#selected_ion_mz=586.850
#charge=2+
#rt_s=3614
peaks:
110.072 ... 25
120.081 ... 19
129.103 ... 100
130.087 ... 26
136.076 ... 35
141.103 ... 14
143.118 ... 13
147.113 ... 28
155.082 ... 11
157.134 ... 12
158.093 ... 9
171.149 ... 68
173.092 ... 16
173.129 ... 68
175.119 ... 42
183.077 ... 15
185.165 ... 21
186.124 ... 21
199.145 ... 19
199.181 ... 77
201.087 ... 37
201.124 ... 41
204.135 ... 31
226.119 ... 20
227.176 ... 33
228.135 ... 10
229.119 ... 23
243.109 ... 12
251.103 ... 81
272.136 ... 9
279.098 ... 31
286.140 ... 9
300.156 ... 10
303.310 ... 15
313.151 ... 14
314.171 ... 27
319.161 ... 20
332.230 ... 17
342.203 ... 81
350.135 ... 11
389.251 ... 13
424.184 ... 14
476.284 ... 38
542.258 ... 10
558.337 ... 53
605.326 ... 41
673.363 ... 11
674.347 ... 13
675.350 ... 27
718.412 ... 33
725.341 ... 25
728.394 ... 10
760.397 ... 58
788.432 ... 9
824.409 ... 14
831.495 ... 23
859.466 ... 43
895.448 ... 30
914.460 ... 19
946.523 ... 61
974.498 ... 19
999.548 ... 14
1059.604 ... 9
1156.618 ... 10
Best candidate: ILDLIESGK[Carbamidomethyl]K
Certainty: likely
Fragment assignments: y1-H2O+ at 129.10, y1-NH3+ at 130.09, y1+ at 147.11, a2+ at 199.18, b2+ at 227.18, y2+ at 332.23, b3+ at 342.20, y3+ at 389.25, y4+ at 476.28, y5+ at 605.33, y6+ at 718.41, y7+ at 831.50, y8+ at 946.52, y9+ at 1059.60

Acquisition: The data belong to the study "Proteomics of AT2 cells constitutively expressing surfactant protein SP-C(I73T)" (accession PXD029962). Source species: Mus musculus. The sample: strain: C57BL/6J; material: isolated lung alveolar type 2 cells; genotype: wild type (WT/CreERT). Protein digestion was performed with trypsin. Instrument and fragmentation method: Q Exactive HF, HCD.